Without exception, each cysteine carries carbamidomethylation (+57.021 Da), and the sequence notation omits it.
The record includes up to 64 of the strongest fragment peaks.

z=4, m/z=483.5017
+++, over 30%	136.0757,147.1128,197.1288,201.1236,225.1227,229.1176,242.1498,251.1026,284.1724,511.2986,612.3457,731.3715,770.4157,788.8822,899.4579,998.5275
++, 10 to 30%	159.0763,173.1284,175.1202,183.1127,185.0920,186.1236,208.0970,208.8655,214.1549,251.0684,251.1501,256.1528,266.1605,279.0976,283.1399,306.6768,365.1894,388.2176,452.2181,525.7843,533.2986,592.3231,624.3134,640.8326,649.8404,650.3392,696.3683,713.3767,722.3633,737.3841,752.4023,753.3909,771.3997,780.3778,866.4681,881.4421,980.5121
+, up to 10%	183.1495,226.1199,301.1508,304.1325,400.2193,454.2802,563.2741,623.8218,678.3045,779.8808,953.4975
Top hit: LQIDYN(deam)GKVEGTTGGIHK
ID confidence: 98%
PTMs: deamidation on N6; Theoretical neutral mass: 1929.9796 Da; Mass error: -1.0 ppm; Intensity explained: 74%; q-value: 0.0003; Neutral mass: 1929.978 Da; Order not shown by the fragments: L1-Q2, G7-K8, G11-T12, G15-I16
Ion assignments: 136.0757 (Y immonium), 242.1498 (b2), 511.2986 (y5), 788.8822 (y15++), 251.1026 (int(DY-CO)), 899.4579 (y9), 284.1724 (y2), 770.4157 (y8), 998.5275 (y10), 612.3457 (y6), 201.1236 (int(ID-CO)), 229.1176 (int(ID)), 225.1227 (b2-NH3), 147.1128 (y1), 731.3715 (y14++), 650.3392 (y13++ iso1), 592.3231 (y12++), 753.3909 (y8-NH3), 649.8404 (y13++), 186.1236 (int(GK)), 266.1605 (y2-H2O), 881.4421 (y9-H2O), 214.1549 (a2), 279.0976 (int(DY)), 780.3778 (y15-NH3++), 640.8326 (y13-H2O++), 306.6768 (y6++), 722.3633 (y14-H2O++), 752.4023 (y8-H2O), 980.5121 (y10-H2O), 696.3683 (y7-NH3), 256.1528 (y5++), 159.0763 (int(GT)), 251.1501 (int(IH)), 454.2802 (y4), 400.2193 (int(N(deam)GKV)), 301.1508 (int(N(deam)GK)), 779.8808 (y15-H2O++)

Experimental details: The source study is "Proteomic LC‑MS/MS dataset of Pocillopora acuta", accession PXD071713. Source species: Pocillopora acuta. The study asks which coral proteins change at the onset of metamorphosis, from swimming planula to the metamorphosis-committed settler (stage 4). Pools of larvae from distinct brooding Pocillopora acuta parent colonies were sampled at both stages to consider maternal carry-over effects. Digestion protease: trypsin. MS/MS on Q Exactive HF, fragmentation by HCD.